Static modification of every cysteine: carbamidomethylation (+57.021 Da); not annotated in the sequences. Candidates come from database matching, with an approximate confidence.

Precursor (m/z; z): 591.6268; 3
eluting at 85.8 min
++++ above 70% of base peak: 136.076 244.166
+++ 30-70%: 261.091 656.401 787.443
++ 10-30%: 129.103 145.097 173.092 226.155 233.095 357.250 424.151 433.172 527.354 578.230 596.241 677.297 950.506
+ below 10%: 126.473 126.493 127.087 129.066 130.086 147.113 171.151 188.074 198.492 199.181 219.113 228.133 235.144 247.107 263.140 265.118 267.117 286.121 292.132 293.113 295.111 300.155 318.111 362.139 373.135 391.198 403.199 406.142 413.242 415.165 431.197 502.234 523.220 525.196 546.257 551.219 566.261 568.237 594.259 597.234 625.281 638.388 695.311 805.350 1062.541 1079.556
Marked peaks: 147.113 [y1+ +K]; 244.166 [y2+ +P]; 357.250 [y3+ +L]; 527.354 [y5+ +GL]; 656.401 [y6+ +E]; 787.443 [y7+ +M]; 950.506 [y8+ +Y]; 173.092 [b2+ +AT]; 433.172 [b4+ +ME]; 596.241 [b5+ +Y]; 695.311 [b6+ +V]; 129.103 [y1-H2O+]; 130.086 [y1-NH3+]; 226.155 [y2-H2O+]; 638.388 [y6-H2O+]; 286.121 [b3-H2O+]; 415.165 [b4-H2O+]; 578.230 [b5-H2O+]; 677.297 [b6-H2O+]; 805.350 [b7-H2O+]; 145.097 [a2+]; 228.133 [VQ internal]; 233.095 [TM internal]; 235.144 [YV-CO internal]; 261.091 [ME internal]; 263.140 [YV internal]; 265.118 [EY-CO internal]; 267.117 [YM-CO internal]; 292.132 [QY internal]; 293.113 [EY internal]; 295.111 [YM internal]; 300.155 [EGL internal]; 318.111 [MEG internal]; 362.139 [TME internal]; 391.198 [YVQ internal]; 413.242 [EGLL internal]; 431.197 [MEGL internal]; 523.220 [MEYV internal]; 136.076 [immonium Y]
Possible sequences: {"ATMEYVQYMEGLLPK": "very high"}
Mods: none
Monoisotopic mass: 1771.8525 Da
Matched intensity: 86%
Protein: Uncharacterized protein (SMACR_02799, A0A8S8ZVC2)
Precursor neutral mass: 1771.859 Da
Residues whose order the peaks leave open: A1-T2, M3-E4, G11-L12

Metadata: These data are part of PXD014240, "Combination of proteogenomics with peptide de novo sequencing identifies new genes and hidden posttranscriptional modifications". The sample under study is from Sordaria macrospora. Recorded for this sample: strain: R19027 (wild type); genotype: wild type; genome: PRJNA391581; material: mycelium; time: 7 days; medium: BMM liquid medium; method: trypsin digestion, pH 8. The enzyme used for digestion was trypsin.